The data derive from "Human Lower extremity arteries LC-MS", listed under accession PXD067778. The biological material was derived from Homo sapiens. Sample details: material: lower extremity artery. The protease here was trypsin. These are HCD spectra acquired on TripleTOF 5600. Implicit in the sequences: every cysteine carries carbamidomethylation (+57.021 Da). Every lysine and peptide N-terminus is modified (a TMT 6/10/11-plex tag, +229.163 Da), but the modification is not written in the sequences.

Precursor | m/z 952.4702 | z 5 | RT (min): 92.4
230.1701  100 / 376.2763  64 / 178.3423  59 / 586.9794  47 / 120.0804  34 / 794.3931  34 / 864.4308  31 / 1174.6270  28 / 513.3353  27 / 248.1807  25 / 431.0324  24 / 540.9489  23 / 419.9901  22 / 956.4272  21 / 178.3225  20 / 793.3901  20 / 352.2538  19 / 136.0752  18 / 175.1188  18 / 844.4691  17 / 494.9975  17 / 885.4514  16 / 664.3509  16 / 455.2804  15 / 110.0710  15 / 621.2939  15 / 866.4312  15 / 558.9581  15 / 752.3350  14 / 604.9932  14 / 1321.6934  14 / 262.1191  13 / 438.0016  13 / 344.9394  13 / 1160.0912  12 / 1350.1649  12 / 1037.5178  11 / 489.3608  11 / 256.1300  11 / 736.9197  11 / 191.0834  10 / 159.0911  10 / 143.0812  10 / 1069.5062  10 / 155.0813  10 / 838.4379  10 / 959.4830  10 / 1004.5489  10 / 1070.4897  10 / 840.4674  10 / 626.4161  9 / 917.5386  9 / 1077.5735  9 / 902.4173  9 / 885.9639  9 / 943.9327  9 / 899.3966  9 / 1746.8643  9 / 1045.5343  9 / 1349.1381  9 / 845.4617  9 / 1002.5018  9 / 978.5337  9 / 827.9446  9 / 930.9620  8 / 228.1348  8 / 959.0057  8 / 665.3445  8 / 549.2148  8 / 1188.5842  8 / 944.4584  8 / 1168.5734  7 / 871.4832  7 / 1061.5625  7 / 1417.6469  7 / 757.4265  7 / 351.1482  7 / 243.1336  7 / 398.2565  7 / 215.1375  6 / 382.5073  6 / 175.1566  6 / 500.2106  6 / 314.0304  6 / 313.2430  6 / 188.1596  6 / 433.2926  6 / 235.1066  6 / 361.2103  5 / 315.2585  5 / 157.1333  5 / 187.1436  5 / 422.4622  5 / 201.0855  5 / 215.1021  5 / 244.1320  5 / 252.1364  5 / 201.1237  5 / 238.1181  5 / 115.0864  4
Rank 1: MMEMFGLVEKDFSSVEGVSMEPGTFNVFPCYQLHK
Conf.: 99%
PTMs: only the fixed ones
Molecular formula: C206[13C]12H332N45[15N]3O60S5
Error: -3.7 ppm
Intensity explained: 37%
Bonds covered: 20 of 34
Protein match: Collagen alpha-1(XIV) chain (COL14A1, Q05707)
Taxon: Homo sapiens
What each peak is: imm(H) at 110.0710; imm(F) at 120.0804; imm(Y) at 136.0752; whole tag at 230.1701; internal PGT-H2O at 238.1181; internal PGT at 256.1300; b1 at 361.2103; y1 at 376.2763; y2 at 513.3353; internal PCYQ at 549.2148; b3 at 621.2939; y3 at 626.4161; b4 at 752.3350; b10++ at 827.9446; b11++ at 885.4514; b5 at 899.3966; y5 at 917.5386; b6 at 956.4272; b12++ at 959.0057; b13++ at 1002.5018; b14-NH3++ at 1037.5178; b7 at 1069.5062; y6 at 1077.5735; b16++ at 1160.0912; b8 at 1168.5734; y7 at 1174.6270; b17++ at 1188.5842; y8 at 1321.6934